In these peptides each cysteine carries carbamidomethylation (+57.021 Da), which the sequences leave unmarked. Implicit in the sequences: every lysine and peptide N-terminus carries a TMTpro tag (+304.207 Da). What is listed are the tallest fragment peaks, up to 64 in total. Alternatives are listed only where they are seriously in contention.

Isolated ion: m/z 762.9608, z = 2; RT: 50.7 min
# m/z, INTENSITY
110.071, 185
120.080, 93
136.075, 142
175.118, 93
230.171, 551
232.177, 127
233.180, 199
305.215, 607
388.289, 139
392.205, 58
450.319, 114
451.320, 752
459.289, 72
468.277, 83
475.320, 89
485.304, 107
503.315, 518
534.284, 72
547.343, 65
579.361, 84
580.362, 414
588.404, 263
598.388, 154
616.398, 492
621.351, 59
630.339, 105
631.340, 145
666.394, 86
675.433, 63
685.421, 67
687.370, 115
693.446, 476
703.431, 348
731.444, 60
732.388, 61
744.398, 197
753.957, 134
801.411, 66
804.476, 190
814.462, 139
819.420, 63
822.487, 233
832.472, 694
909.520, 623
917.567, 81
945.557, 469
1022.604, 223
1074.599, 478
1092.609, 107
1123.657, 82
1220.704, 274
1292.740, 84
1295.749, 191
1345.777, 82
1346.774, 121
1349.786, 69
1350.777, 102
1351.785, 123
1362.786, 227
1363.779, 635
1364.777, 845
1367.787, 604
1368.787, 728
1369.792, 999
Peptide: PTLSELEK
Est. probability: 0.99
Molecular formula: C56[13C]14H119N11[15N]4O21
Monoisotopic mass: 1523.9056 Da
Mass error: +0.9 ppm
Explained intensity: 48%
Bonds covered: 7 of 7
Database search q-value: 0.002
Fragment annotation:
- 305.215: intact tag
- 451.320: y(1)
- 475.320: a(2)
- 485.304: b(2)-H2O
- 503.315: b(2)
- 580.362: y(2)
- 588.404: a(3)
- 598.388: b(3)-H2O
- 616.398: b(3)
- 675.433: y(3)-H2O
- 685.421: b(4)-H2O
- 693.446: y(3)
- 703.431: b(4)
- 753.957: precursor-H2O++
- 804.476: y(4)-H2O
- 814.462: b(5)-H2O
- 822.487: y(4)
- 832.472: b(5)
- 909.520: y(5)
- 917.567: a(6)
- 945.557: b(6)
- 1022.604: y(6)
- 1074.599: b(7)
- 1123.657: y(7)

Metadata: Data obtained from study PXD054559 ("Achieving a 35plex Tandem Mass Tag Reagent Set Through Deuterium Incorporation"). The specimen is from Homo sapiens. Experimental condition: material: cells. Proteins were digested with trypsin. Fragmentation by HCD.